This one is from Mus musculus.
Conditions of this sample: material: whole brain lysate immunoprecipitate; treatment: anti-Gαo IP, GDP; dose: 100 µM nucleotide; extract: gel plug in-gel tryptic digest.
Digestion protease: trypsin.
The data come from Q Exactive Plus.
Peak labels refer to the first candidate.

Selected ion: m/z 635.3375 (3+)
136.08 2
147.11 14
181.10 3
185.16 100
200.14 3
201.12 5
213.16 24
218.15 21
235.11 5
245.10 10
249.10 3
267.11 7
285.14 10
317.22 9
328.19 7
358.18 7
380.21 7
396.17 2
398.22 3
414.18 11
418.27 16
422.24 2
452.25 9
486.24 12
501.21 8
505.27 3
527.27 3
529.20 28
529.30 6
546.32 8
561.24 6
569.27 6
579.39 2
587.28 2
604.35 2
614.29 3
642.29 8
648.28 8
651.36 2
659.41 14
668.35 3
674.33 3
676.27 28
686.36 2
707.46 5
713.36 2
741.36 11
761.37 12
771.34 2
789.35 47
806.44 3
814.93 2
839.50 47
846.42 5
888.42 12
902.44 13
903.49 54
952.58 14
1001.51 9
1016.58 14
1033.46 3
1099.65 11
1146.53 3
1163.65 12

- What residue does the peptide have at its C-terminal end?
  Lysine, symbol K.

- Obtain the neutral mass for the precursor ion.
  1902.991 Da, where the mass equals 3 times (m/z − 1.00728).

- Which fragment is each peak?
  147.11: y1 +K
218.15: y2 +A
317.22: y3 +V
418.27: y4 +T
546.32: y5 +Q
659.41: y6 +L
806.44: y7 +M(+15.99)
903.49: y8 +P
452.25: y8^2
1016.58: y9 +L
1163.65: y10 +F
213.16: b2 +VL
328.19: b3 +D
741.36: b6 +FEH
888.42: b7 +F
1001.51: b8 +L
200.14: y2-H2O
201.12: y2-NH3
529.30: y5-NH3
839.50: y8-CH4SO
952.58: y9-CH4SO
1099.65: y10-CH4SO
614.29: b10-H2O^2
185.16: a2
713.36: a6
245.10: internal PM(+15.99)
249.10: internal EH-H2O
267.11: internal EH
285.14: internal HF
358.18: internal LPM(+15.99)
396.17: internal FEH-H2O
398.22: internal HFL
414.18: internal FEH
486.24: internal PM(+15.99)LQ
529.20: internal DFEH
561.24: internal FEHF
587.28: internal PM(+15.99)LQT

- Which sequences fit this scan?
  VLDFEHFLPM(+15.99)LQTVAK
Match confidence: 0.99

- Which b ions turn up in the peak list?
  b2, b3, b6, b7 and b8.

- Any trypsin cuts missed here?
  Zero missed sites.

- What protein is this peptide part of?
  Myosin light polypeptide 6 (Myl6, Q60605), residues 64 to 79.

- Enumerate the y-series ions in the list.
  y1, y2, y3, y4, y5, y6, y7, y8, y9 and y10.